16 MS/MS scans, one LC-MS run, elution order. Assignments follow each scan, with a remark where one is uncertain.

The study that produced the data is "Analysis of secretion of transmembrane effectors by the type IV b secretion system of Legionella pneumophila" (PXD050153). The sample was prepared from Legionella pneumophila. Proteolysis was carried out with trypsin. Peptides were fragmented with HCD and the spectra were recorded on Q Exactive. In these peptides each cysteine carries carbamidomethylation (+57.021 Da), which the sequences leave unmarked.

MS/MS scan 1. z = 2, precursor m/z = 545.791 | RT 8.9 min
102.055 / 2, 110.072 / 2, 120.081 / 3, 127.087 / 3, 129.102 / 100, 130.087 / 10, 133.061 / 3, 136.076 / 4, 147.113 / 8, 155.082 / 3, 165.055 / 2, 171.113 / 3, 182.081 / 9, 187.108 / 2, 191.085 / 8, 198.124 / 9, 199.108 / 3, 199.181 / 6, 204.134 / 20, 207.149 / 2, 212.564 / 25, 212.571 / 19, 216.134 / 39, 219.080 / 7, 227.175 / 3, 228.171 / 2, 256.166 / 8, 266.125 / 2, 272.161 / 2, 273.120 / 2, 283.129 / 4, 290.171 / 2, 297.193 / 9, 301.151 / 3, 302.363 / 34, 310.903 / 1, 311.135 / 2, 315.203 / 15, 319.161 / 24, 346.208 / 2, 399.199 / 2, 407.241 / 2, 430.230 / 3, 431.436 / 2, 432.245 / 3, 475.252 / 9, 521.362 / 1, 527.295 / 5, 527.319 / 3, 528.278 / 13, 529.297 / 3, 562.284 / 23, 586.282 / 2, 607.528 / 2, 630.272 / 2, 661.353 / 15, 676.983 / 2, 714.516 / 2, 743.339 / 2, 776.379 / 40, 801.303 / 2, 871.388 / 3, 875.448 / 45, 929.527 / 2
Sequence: SKVDVSGQE(+14.02)K (90%)
Fragment assignments:
129.102 y1-H2O
130.087 y1-NH3
147.113 y1
198.124 b2-H2O
199.108 b2-NH3
216.134 b2
272.161 y2-H2O
273.120 int(SGQ)
290.171 y2
297.193 b3-H2O
315.203 b3
430.230 b4
475.252 y4
529.297 b5
562.284 y5
661.353 y6
776.379 y7
875.448 y8

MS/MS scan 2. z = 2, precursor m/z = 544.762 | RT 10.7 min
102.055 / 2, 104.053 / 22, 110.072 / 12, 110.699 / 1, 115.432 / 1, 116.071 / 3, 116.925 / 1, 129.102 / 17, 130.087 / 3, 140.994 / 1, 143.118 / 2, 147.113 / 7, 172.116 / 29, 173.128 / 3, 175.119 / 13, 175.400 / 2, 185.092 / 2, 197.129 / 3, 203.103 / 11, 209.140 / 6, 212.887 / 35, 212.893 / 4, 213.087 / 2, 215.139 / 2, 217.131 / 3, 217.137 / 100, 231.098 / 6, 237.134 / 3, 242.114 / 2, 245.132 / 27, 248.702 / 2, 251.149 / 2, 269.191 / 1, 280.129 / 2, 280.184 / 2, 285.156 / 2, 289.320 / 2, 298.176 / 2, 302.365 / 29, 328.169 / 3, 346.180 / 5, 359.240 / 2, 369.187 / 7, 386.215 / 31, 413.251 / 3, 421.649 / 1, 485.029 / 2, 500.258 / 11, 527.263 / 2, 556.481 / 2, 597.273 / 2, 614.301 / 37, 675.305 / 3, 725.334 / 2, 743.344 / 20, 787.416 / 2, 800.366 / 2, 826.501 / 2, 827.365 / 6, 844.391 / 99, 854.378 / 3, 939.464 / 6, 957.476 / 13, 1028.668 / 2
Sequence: MLTENNPNR (99%)
Fragment assignments:
102.055 Imm-E
104.053 Imm-M
175.119 y1
197.129 int(LT-H2O)
203.103 int(TE-CO)
213.087 int(TE-H2O)
215.139 int(LT)
217.137 a2
231.098 int(TE)
245.132 b2
328.169 b3-H2O
346.180 b3
369.187 y3-NH3
386.215 y3
500.258 y4
597.273 y5-NH3
614.301 y5
725.334 y6-H2O
743.344 y6
800.366 b7
827.365 y7-NH3
844.391 y7
939.464 y8-H2O
957.476 y8

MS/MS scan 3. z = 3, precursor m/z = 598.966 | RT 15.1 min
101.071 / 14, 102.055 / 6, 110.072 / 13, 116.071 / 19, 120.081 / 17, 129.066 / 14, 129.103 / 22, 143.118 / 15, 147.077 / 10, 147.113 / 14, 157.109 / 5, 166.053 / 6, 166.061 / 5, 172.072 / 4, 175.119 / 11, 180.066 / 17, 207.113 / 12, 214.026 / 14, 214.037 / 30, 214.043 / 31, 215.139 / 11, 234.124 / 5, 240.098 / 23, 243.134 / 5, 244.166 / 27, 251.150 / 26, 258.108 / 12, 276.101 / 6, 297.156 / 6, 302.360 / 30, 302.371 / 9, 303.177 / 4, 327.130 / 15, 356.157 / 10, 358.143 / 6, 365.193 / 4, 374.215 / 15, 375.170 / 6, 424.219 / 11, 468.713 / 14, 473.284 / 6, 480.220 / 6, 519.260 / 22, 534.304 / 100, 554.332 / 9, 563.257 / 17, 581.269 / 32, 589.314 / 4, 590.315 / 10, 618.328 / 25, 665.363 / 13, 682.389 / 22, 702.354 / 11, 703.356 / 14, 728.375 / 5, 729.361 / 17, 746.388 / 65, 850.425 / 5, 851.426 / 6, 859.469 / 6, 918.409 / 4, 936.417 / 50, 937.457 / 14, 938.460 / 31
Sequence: IHNDTPSNGIQVM(+15.99)QPK (99%)
Fragment assignments:
101.071 Imm-Q
110.072 Imm-H
129.103 y1-H2O
147.113 y1
244.166 y2
251.150 b2
356.157 int(PSNG)
365.193 b3
375.170 int(QVM(+15.99))
468.713 b9(2+)
480.220 b4
519.260 y4
554.332 y5-CH4SO
563.257 b5-H2O
581.269 b5
618.328 y5
682.389 y6-CH4SO
729.361 y6-NH3
746.388 y6
859.469 y7
918.409 b9-H2O
936.417 b9

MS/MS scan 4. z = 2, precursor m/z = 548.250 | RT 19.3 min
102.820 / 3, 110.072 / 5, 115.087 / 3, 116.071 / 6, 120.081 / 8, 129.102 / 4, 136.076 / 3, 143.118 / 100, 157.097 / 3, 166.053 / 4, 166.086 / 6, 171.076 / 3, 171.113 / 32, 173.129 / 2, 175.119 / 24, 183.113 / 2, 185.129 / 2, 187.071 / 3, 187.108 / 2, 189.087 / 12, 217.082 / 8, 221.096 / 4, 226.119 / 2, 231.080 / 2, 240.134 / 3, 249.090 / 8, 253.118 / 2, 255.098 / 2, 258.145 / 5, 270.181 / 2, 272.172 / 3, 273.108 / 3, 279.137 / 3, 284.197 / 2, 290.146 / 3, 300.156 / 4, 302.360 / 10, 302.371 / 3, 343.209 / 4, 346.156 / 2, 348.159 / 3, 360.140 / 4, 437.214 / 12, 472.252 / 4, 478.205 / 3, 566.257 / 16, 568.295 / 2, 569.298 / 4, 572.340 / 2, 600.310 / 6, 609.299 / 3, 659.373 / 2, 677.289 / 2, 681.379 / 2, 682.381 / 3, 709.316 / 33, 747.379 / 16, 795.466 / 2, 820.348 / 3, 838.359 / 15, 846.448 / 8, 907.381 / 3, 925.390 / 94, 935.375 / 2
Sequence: AVSEE(+14.02)EFDR (80%); alternatively AVSE(+14.02)EEFDR (5%)
Fragment assignments for the first candidate:
120.081 Imm-F
143.118 a2
171.113 b2
175.119 y1
187.108 int(VS)
189.087 int(SE-CO)
217.082 int(SE)
240.134 b3-H2O
255.098 int(EE(+14.02)-H2O)
258.145 b3
273.108 int(EE(+14.02))
290.146 y2
346.156 y5-H2O(2+)
360.140 int(SEE(+14.02))
437.214 y3
566.257 y4
709.316 y5
820.348 y6-H2O
838.359 y6
907.381 y7-H2O
925.390 y7

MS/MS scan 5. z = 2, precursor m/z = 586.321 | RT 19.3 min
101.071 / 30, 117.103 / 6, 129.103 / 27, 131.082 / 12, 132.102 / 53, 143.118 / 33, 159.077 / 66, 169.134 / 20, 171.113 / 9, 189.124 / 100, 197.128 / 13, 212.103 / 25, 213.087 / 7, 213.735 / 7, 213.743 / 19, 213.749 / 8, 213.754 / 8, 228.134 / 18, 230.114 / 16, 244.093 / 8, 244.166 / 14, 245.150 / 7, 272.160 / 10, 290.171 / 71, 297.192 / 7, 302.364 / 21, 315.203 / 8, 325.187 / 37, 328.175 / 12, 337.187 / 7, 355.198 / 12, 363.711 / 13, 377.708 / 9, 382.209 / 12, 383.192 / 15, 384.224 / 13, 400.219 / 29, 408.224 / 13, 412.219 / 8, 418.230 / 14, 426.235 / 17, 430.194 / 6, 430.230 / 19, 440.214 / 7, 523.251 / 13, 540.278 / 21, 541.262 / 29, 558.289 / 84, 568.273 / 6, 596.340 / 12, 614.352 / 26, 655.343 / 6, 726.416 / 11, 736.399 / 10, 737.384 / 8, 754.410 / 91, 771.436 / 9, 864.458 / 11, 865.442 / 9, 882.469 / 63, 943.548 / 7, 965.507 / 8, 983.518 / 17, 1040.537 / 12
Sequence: KSVDQPVQTGL (99%)
Fragment assignments:
101.071 Imm-Q
131.082 int(TG-CO)
132.102 y1
159.077 int(TG)
169.134 int(PV-CO)
171.113 y2-H2O
189.124 y2
197.128 int(PV)
212.103 int(QT-H2O)
228.134 int(VQ)
230.114 int(QT)
244.093 int(DQ)
272.160 y3-H2O
290.171 y3
297.192 b3-H2O
315.203 b3
325.187 int(QPV)
328.175 b6(2+)
377.708 b7(2+)
400.219 y4-H2O
412.219 b4-H2O
418.230 y4
426.235 int(PVQT)
430.194 int(SVDQ)
430.230 b4
440.214 int(VDQP)
540.278 b5-H2O
541.262 b5-NH3
558.289 b5
596.340 y6-H2O
614.352 y6
655.343 b6
726.416 a7
736.399 b7-H2O
737.384 b7-NH3
754.410 b7
864.458 b8-H2O
865.442 b8-NH3
882.469 b8
965.507 b9-H2O
983.518 b9
1040.537 b10

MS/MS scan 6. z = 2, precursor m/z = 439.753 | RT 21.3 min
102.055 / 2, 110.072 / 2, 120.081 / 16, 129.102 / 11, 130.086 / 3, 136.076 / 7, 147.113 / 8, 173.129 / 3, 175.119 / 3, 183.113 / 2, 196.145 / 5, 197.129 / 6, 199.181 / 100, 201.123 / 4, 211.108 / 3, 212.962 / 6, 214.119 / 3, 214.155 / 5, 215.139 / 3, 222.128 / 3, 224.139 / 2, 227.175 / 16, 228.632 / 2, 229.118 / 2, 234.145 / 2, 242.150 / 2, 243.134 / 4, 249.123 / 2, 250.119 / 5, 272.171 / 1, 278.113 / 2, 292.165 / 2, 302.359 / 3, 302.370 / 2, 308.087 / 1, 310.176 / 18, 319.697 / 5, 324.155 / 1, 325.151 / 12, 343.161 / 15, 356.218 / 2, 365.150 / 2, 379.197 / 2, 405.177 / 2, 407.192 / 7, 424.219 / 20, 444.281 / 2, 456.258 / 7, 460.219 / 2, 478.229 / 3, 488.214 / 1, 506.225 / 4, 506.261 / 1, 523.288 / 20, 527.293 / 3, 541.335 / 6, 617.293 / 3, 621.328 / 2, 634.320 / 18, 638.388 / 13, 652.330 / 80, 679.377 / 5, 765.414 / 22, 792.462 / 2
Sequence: LIEVNYK (99%)
Fragment assignments:
102.055 Imm-E
129.102 y1-H2O
130.086 y1-NH3
136.076 Imm-Y
147.113 y1
199.181 a2
201.123 int(EV-CO)
211.108 int(EV-H2O)
214.119 int(VN)
215.139 int(IE-CO)
227.175 b2
229.118 int(EV)
243.134 int(IE)
250.119 int(NY-CO)
278.113 int(NY)
292.165 y2-H2O
310.176 y2
325.151 int(EVN-H2O)
343.161 int(EVN)
356.218 b3
407.192 y3-NH3
424.219 y3
506.225 int(EVNY)
506.261 y4-NH3
523.288 y4
634.320 y5-H2O
652.330 y5
765.414 y6

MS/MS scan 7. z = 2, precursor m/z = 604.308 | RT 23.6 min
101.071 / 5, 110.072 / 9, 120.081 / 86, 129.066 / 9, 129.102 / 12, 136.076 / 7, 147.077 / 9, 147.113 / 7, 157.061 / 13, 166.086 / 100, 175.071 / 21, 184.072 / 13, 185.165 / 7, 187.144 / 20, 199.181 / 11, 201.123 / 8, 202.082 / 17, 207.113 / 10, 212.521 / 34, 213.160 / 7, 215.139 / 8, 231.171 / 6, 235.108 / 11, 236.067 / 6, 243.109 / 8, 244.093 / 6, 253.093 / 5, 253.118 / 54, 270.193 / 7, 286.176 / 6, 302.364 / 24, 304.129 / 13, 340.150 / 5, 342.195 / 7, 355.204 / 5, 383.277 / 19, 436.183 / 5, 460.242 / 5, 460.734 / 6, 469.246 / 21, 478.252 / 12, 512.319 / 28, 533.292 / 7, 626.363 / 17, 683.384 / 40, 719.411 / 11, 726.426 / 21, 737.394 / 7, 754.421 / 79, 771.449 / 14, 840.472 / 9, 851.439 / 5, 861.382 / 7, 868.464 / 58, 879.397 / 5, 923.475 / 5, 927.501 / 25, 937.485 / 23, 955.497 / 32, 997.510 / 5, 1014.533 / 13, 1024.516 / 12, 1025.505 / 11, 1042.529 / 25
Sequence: RLLENGANSSF (99%)
Fragment assignments:
101.071 int(GA-CO)
120.081 Imm-F
129.066 int(GA)
147.077 int(SS-CO)
157.061 int(SS-H2O)
166.086 y1
175.071 int(SS)
184.072 int(NS-H2O)
202.082 int(NS)
235.108 y2-H2O
243.109 int(NGA)
244.093 int(EN)
253.118 y2
270.193 b2
340.150 y3
342.195 b6(2+)
383.277 b3
436.183 y4-H2O
469.246 b9-H2O(2+)
478.252 b9(2+)
512.319 b4
626.363 b5
683.384 b6
726.426 a7
737.394 b7-NH3
754.421 b7
840.472 a8
851.439 b8-NH3
868.464 b8
927.501 a9
937.485 b9-H2O
955.497 b9
1014.533 a10
1024.516 b10-H2O
1025.505 b10-NH3
1042.529 b10

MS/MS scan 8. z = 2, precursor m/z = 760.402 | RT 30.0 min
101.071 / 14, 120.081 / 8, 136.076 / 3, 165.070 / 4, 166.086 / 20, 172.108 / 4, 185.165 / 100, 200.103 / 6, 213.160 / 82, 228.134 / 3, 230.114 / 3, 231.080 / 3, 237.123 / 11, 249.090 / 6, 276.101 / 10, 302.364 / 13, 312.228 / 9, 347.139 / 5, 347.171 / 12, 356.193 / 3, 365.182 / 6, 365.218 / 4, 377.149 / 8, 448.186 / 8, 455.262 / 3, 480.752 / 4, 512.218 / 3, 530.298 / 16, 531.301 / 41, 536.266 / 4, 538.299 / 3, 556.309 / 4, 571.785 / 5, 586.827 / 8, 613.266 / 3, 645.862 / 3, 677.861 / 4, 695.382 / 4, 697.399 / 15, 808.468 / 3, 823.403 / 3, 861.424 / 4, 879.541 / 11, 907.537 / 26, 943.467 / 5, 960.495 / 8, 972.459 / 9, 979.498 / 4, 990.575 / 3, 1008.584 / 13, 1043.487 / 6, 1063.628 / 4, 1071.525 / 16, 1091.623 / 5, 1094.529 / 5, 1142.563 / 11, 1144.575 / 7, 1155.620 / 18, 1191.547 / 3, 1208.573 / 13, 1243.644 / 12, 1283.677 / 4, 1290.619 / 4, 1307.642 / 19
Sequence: VIVNDRPITM(+15.99)QAF (99%)
Fragment assignments:
101.071 Imm-Q
120.081 Imm-F
166.086 y1
172.108 int(QA-CO)
185.165 a2
200.103 int(QA)
213.160 b2
231.080 int(TM(+15.99)-H2O)
237.123 y2
249.090 int(TM(+15.99))
276.101 int(M(+15.99)Q)
312.228 b3
347.139 int(M(+15.99)QA)
347.171 y3-H2O
365.182 y3
377.149 int(TM(+15.99)Q)
448.186 int(TM(+15.99)QA)
512.218 y4
613.266 y5
677.861 b12(2+)
697.399 b6
823.403 y7
879.541 a8
907.537 b8
979.498 y8
990.575 b9-H2O
1008.584 b9
1091.623 b10-CH4SO
1094.529 y9
1144.575 y10-CH4SO
1155.620 b10
1191.547 y10-NH3
1208.573 y10
1243.644 y11-CH4SO
1283.677 b11
1290.619 y11-NH3
1307.642 y11

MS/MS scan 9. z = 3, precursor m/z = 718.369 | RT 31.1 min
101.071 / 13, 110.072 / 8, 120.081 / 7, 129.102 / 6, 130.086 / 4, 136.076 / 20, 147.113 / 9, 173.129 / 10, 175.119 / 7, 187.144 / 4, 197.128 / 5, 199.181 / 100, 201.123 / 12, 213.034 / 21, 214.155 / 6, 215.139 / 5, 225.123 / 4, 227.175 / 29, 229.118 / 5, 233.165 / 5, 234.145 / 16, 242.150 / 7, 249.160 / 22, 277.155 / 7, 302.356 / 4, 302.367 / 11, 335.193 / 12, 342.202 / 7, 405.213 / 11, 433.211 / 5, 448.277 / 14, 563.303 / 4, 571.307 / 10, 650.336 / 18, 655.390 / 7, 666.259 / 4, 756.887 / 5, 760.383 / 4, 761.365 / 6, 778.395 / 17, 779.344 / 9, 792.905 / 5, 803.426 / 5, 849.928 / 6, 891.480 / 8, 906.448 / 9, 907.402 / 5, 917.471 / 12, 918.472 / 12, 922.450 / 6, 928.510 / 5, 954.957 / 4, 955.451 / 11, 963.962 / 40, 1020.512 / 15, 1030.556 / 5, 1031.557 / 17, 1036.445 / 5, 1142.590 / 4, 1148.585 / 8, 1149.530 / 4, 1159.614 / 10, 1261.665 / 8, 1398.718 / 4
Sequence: LLDNNANHLQQ(+0.98)IQSDLTSK (75%); alternatively LLDNNANHLQ(+0.98)QIQSDLTSK (25%)
Fragment assignments for the first candidate:
101.071 Imm-Q
110.072 Imm-H
129.102 y1-H2O
130.086 y1-NH3
147.113 y1
187.144 int(LT-CO)
197.128 int(LT-H2O)
199.181 a2
201.123 int(LD-CO)
214.155 int(LQ-CO)
215.139 int(LT)
227.175 b2
229.118 int(LD)
234.145 y2
242.150 int(LQ)
335.193 y3
342.202 b3
448.277 y4
563.303 y5
650.336 y6
756.887 y13(2+)
760.383 y7-H2O
761.365 y7-NH3
778.395 y7
891.480 y8
906.448 y16(2+)
954.957 y17-H2O(2+)
955.451 y17-NH3(2+)
963.962 y17(2+)
1020.512 y9
1148.585 y10
1261.665 y11
1398.718 y12

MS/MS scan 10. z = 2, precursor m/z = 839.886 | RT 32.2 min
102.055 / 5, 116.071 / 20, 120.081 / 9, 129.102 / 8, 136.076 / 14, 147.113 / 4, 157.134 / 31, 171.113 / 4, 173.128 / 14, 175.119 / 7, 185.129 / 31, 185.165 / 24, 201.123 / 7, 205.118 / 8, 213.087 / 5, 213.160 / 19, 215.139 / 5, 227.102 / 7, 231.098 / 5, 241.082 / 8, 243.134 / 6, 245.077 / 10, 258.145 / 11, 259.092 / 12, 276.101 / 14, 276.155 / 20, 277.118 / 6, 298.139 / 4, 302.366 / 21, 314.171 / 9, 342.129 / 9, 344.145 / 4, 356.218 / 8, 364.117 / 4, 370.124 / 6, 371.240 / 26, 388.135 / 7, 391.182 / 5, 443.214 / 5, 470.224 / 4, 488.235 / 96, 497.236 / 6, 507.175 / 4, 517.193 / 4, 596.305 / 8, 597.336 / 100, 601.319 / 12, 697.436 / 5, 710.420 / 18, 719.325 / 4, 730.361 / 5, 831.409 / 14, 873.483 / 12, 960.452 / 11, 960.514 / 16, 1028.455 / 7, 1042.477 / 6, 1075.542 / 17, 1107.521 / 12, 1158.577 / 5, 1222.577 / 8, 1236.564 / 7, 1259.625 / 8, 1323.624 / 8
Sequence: ALEEEFETEIPDEK (99%)
Fragment assignments:
102.055 Imm-E
120.081 Imm-F
129.102 y1-H2O
147.113 y1
157.134 a2
185.129 b2
258.145 y2-H2O
276.155 y2
314.171 b3
342.129 int(PDE)
370.124 int(EEE-H2O)
388.135 int(EEE)
391.182 y3
443.214 b4
470.224 y4-H2O
488.235 y4
601.319 y5
719.325 b6
730.361 y6
831.409 y7
960.452 y8
1107.521 y9
1236.564 y10

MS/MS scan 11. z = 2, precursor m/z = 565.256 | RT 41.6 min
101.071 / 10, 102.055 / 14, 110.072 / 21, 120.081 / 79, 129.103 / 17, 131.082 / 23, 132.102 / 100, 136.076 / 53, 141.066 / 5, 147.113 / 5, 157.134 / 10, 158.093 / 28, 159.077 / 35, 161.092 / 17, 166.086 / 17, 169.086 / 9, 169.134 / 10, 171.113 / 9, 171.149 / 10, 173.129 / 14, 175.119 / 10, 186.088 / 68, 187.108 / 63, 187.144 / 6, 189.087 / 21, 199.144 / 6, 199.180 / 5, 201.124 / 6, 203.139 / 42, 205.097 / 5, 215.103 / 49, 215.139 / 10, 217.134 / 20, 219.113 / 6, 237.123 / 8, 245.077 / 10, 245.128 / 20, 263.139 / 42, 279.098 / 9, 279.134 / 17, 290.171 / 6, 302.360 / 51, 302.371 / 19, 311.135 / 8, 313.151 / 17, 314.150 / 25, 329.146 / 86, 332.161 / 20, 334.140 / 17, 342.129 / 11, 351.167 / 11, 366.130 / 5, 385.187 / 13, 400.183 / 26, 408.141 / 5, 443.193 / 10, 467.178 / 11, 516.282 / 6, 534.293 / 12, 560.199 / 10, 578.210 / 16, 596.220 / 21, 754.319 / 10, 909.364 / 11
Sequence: TSYDEPFSAL (99%)
Fragment assignments:
102.055 Imm-E
120.081 Imm-F
132.102 y1
136.076 Imm-Y
161.092 a2
189.087 b2
203.139 y2
290.171 y3
314.150 int(PFS-H2O)
332.161 int(PFS)
334.140 b3-H2O
342.129 int(DEP)
366.130 int(SYD)
408.141 int(YDE)
467.178 b4
516.282 y5-H2O
534.293 y5
578.210 b5-H2O
596.220 b5
909.364 b8-H2O

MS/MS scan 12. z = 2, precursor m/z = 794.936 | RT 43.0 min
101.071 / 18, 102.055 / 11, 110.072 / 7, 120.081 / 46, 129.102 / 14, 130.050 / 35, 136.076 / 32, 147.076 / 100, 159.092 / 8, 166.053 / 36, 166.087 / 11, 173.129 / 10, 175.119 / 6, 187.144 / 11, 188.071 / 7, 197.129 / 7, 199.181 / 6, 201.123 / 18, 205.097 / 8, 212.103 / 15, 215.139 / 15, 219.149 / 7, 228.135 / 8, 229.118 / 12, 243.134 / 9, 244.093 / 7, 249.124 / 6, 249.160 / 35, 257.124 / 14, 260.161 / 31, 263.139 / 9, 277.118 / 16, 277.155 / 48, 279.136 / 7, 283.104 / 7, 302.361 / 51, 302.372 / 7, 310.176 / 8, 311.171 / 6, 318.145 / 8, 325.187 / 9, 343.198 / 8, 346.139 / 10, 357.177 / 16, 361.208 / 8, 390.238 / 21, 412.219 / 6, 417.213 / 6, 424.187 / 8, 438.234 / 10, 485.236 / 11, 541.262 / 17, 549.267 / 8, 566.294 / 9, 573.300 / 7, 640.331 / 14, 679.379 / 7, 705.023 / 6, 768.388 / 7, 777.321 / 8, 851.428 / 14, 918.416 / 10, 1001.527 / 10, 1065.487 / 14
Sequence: YIIAPSNLEVGATIQ (75%)
Fragment assignments:
101.071 Imm-Q
102.055 Imm-E
130.050 y1-NH3
136.076 Imm-Y
147.076 y1
228.135 int(VGA)
243.134 y2-NH3
249.160 a2
260.161 y2
277.155 b2
343.198 y3-H2O
357.177 int(NLE)
361.208 y3
390.238 b3
412.219 int(PSNL)
541.262 int(PSNLE)
640.331 int(PSNLEV)
1001.527 b9

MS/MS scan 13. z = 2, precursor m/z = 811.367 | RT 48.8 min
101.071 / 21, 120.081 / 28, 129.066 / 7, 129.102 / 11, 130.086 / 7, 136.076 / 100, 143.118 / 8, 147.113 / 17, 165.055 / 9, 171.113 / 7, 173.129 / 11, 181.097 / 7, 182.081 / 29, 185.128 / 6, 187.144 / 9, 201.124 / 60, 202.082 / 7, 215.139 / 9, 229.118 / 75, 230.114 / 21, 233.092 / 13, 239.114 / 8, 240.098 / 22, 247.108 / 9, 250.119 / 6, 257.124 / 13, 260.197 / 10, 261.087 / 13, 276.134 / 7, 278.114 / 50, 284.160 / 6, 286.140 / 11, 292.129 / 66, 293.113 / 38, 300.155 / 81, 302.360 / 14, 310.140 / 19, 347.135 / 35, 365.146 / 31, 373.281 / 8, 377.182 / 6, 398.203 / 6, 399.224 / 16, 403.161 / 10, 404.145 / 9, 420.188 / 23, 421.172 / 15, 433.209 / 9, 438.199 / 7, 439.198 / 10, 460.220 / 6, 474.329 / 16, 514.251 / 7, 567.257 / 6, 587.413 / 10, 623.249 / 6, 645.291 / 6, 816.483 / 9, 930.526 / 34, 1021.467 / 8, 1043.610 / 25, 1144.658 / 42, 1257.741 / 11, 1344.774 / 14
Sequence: DLAVDMTQFYQQY (99%)
Fragment assignments:
101.071 Imm-Q
120.081 Imm-F
136.076 Imm-Y
143.118 int(AV-CO)
171.113 int(AV)
182.081 y1
185.128 int(LA)
201.124 a2
229.118 b2
230.114 int(TQ)
257.124 int(QQ)
276.134 int(QF)
286.140 int(AVD)
292.129 y2-H2O
293.113 y2-NH3
300.155 b3
310.140 y2
377.182 int(TQF)
399.224 b4
420.188 y3-H2O
421.172 y3-NH3
438.199 y3
439.198 int(QFY)
514.251 b5
567.257 int(QFYQ)
645.291 b6
1021.467 b9

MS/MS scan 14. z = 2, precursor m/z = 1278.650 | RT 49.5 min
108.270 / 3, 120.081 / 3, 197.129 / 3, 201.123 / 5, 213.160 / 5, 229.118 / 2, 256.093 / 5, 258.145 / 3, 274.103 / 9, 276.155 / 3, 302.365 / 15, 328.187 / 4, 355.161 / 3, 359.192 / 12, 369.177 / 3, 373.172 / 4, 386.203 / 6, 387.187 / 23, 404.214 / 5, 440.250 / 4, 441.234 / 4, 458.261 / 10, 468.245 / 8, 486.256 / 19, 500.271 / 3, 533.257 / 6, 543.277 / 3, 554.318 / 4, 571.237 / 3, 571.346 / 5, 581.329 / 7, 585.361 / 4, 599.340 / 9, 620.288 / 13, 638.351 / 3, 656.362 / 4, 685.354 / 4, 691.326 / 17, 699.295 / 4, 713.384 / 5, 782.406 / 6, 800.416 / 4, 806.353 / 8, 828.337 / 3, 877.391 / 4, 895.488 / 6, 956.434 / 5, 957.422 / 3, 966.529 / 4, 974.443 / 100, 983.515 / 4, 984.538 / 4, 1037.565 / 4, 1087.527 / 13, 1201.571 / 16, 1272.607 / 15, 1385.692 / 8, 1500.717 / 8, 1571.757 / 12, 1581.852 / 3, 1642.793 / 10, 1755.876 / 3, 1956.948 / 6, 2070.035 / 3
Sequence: GTDIVLGGSLAADLANLPADASEQEK selected as M+1 (99%)
Fragment assignments:
201.123 int(SL)
213.160 int(IV)
229.118 int(DI)
256.093 b3-H2O
258.145 y2-H2O
274.103 b3
276.155 y2
328.187 int(DIV)
355.161 int(PADA)
359.192 a4
369.177 b4-H2O
386.203 y3-H2O
387.187 b4
404.214 y3
458.261 a5
468.245 b5-H2O
486.256 b5
533.257 y4
571.237 int(PADASE)
571.346 a6
581.329 b6-H2O
599.340 b6
620.288 y5
638.351 b7-H2O
656.362 b7
691.326 y6
713.384 b8
782.406 b9-H2O
800.416 b9
806.353 y7
877.391 y8
895.488 b10-H2O
956.434 y9-H2O
957.422 y9-NH3
966.529 b11-H2O
974.443 y9
984.538 b11
1037.565 b12-H2O
1087.527 y10
1201.571 y11
1272.607 y12
1385.692 y13
1500.717 y14
1571.757 y15
1581.852 b17
1642.793 y16
1755.876 y17
1956.948 y20
2070.035 y21

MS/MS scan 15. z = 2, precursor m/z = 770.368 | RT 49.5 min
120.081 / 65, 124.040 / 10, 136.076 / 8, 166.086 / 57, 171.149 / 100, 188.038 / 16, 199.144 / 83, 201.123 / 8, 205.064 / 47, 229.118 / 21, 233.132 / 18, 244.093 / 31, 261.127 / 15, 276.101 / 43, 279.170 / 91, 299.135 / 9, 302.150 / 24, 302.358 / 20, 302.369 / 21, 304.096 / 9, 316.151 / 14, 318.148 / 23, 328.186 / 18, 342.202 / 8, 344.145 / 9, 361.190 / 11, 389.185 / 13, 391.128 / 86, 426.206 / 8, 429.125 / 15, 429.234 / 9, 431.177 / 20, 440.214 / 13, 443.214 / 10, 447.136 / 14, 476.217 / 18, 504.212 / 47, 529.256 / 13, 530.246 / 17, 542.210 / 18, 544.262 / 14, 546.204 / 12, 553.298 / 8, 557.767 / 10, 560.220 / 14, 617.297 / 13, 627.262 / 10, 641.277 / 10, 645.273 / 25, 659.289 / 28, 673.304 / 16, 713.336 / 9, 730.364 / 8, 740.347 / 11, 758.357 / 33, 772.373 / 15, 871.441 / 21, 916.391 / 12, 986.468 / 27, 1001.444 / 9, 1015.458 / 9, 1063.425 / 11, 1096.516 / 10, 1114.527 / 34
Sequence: VVEDSDLLDAGM(+15.99)IF (99%)
Fragment assignments:
120.081 Imm-F
166.086 y1
171.149 a2
199.144 b2
201.123 int(VE-CO)
205.064 int(GM(+15.99))
229.118 int(VE)
233.132 int(M(+15.99)I-CO)
244.093 int(DAG)
261.127 int(M(+15.99)I)
276.101 int(AGM(+15.99))
279.170 y2
316.151 int(SDL)
318.148 int(GM(+15.99)I)
328.186 b3
342.202 int(DLL)
344.145 int(VED)
389.185 int(AGM(+15.99)I)
391.128 int(DAGM(+15.99))
426.206 y3
429.234 int(SDLL)
431.177 int(VEDS)
443.214 b4
447.136 int(EDSD)
530.246 b5
627.262 b6-H2O
645.273 b6
730.364 a7
740.347 b7-H2O
758.357 b7
871.441 b8
986.468 b9
1096.516 b11-H2O
1114.527 b11

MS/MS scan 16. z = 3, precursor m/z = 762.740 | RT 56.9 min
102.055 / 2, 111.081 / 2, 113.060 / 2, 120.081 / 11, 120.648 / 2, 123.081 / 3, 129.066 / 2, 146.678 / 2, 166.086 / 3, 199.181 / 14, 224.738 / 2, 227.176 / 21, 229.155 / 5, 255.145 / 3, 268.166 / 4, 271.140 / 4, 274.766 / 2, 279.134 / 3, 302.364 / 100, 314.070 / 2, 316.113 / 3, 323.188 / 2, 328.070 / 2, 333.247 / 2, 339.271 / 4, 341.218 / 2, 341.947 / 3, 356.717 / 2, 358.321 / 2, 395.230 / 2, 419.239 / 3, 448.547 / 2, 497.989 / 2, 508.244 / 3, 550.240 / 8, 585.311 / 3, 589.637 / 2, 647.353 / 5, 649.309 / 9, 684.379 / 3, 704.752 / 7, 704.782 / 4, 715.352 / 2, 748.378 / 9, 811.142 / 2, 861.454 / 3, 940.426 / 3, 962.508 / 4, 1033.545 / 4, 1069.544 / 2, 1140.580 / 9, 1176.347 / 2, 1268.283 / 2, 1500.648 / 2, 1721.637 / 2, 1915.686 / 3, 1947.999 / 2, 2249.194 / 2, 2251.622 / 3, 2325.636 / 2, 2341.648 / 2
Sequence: LIIAEDVEGEALATLVVNNM(+15.99)R (90%)
Fragment assignments:
102.055 Imm-E
199.181 a2
227.176 b2
316.113 int(AED)
550.240 y4
585.311 y5-CH4SO
649.309 y5
684.379 y6-CH4SO
748.378 y6
861.454 y7
962.508 y8
1033.545 y9
1069.544 b10
1140.580 b11